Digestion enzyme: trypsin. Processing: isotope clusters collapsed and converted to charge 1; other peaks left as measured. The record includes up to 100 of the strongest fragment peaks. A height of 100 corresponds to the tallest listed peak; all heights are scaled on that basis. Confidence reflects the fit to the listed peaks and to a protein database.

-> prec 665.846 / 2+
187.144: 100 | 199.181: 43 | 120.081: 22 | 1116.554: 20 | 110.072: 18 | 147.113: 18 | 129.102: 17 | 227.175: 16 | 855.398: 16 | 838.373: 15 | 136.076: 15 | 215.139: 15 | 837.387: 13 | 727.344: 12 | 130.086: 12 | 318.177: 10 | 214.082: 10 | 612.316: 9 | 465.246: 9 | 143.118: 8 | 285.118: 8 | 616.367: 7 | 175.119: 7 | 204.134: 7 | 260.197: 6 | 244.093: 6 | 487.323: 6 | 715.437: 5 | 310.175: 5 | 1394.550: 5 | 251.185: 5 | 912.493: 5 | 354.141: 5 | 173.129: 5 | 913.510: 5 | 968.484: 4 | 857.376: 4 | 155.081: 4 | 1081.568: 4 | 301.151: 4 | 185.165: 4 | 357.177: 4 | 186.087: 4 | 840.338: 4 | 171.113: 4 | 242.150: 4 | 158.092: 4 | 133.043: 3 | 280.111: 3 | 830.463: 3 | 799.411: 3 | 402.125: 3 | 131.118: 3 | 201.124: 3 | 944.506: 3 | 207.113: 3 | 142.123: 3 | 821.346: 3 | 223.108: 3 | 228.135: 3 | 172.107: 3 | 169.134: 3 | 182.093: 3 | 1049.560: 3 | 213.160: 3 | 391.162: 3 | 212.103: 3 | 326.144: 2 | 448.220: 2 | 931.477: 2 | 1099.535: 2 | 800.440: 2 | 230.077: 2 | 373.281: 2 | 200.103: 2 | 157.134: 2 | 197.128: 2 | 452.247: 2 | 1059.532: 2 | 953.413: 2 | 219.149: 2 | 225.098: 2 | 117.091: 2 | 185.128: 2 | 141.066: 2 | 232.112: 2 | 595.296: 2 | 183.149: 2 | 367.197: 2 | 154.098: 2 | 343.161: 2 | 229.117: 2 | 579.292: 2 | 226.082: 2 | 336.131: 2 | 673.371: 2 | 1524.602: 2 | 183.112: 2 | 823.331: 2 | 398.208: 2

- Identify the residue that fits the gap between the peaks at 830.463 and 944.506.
  The spacing of 114.043 matches asparagine (N), whose residue mass is 114.043.

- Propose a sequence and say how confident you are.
  TLGDNDVENLLK, probability 0.99

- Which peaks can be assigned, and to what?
  187.144 is a2, 1116.554 is y10, 147.113 is y1, 129.102 is y1-H2O, 215.139 is b2, 130.086 is y1-NH3, 616.367 is y5, 260.197 is y2, 487.323 is y4, 715.437 is y6, 357.177 is int ENL, 830.463 is y7, 402.125 is int GDND, 944.506 is y8, 1099.535 is y10-NH3, 373.281 is y3, 197.128 is b2-H2O, 1059.532 is y9, 343.161 is int VEN

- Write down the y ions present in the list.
  y1, y2, y3, y4, y5, y6, y7, y8, y9 and y10.

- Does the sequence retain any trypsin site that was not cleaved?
  The peptide contains none.

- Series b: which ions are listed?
  b2.

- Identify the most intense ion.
  The peak at m/z 187.144 is the ion a2, which here means the first 2 residues (TL), charge 1+, minus CO.